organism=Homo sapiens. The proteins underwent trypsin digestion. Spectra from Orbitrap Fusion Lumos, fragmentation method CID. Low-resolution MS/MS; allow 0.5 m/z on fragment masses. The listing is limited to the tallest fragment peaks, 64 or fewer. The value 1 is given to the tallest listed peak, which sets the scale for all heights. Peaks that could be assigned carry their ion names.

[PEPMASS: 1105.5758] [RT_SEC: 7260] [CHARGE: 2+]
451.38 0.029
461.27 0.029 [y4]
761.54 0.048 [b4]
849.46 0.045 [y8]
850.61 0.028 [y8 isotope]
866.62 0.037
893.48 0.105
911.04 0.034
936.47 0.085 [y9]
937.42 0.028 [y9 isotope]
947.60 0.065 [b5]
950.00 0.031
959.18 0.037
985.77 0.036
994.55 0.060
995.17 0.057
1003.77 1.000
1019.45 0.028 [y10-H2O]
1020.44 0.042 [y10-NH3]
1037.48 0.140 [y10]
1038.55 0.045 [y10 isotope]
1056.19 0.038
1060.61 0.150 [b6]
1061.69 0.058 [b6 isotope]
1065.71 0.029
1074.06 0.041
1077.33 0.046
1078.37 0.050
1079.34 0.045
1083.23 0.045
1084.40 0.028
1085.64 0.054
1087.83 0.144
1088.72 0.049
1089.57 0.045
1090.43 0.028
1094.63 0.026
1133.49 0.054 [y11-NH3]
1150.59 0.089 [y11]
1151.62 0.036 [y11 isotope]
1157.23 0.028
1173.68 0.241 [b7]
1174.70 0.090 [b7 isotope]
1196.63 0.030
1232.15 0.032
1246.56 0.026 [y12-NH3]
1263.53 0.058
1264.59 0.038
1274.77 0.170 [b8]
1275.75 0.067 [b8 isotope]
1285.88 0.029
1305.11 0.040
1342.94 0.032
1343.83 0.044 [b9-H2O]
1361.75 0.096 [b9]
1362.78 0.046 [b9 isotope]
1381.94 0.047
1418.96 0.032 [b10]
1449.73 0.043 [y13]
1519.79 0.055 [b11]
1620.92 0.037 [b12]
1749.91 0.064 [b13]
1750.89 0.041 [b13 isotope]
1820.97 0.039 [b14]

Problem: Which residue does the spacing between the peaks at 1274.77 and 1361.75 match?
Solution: The gap comes to 86.98. The residue that fits is serine (S), residue mass 87.03.

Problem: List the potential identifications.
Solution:
1) (tmtpro)-INTQWLLTSGTTEANAW | 99%

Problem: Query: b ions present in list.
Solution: b4, b5, b6, b7, b8, b9, b10, b11, b12, b13 and b14.

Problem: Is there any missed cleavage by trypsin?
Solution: No.